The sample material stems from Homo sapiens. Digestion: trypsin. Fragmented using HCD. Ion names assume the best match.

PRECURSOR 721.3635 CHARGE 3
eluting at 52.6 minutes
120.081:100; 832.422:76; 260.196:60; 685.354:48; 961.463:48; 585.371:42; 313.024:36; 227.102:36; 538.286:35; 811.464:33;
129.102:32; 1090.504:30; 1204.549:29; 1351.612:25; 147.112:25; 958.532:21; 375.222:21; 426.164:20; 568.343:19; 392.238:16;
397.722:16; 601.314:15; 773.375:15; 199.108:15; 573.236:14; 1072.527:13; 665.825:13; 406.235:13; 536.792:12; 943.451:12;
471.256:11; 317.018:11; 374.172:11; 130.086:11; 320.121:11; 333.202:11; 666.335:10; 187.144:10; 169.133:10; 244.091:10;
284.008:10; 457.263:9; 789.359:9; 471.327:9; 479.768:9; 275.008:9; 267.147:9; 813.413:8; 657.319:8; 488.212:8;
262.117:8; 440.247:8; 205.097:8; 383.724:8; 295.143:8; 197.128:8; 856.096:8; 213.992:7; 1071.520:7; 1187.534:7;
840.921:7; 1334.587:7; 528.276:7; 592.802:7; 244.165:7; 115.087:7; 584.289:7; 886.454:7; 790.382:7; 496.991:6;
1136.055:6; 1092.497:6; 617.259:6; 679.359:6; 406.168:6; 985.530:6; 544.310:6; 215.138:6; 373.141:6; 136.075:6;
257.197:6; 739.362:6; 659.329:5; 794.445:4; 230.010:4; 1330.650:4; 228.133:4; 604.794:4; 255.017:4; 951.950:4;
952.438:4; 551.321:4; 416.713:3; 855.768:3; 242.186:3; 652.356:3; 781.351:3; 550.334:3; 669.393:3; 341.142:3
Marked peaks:
- 120.08: imm(F)
- 129.10: b2++
- 130.09: y1-NH3
- 136.08: imm(Y)
- 147.11: y1
- 187.14: int TL-CO
- 197.13: int TL-H2O
- 199.11: int PE-CO
- 215.14: int TL
- 227.10: int PE
- 228.13: int LN
- 242.19: y2-H2O
- 244.09: int NE
- 257.20: b2
- 260.20: y2
- 262.12: int FN
- 267.15: int FF-CO
- 295.14: int FF
- 333.20: b6-NH3++
- 341.14: int NPE
- 374.17: int PEF
- 375.22: y3
- 397.72: b7-NH3++
- 406.24: b7++
- 416.71: y6++
- 426.16: int FYD
- 471.26: b8-NH3++
- 471.33: b4
- 479.77: b8++
- 488.21: int NPEF
- 528.28: b9-NH3++
- 536.79: b9++
- 538.29: y4
- 568.34: b5-NH3
- 573.24: int FFYD
- 585.37: b5
- 592.80: b10-NH3++
- 601.31: b10++
- 657.32: b11-NH3++
- 685.35: y5
- 739.36: b12++
- 789.36: y12++
- 794.45: b7-NH3
- 811.46: b7
- 832.42: y6
- 943.45: y7-H2O
- 951.95: b15++
- 958.53: b8
- 961.46: y7
- 1090.50: y8
- 1204.55: y9
- 1330.65: b11
- 1334.59: y10-NH3
- 1351.61: y10
Suggested sequence: KKTLNPEFNEEFFYDIK (very high)
Molecular formula: C102H148N22O30
Theoretical neutral mass: 2161.0732 Da
Mass error: -2.1 ppm
Share of listed intensity explained: 73%
Bond coverage: 13 of 16
From protein: Rabphilin-3A (RPH3A, Q9Y2J0)
Position in protein: 610-626
Precursor neutral mass: 2161.069 Da
Stretches of unproven order: T3-L4, P6-E7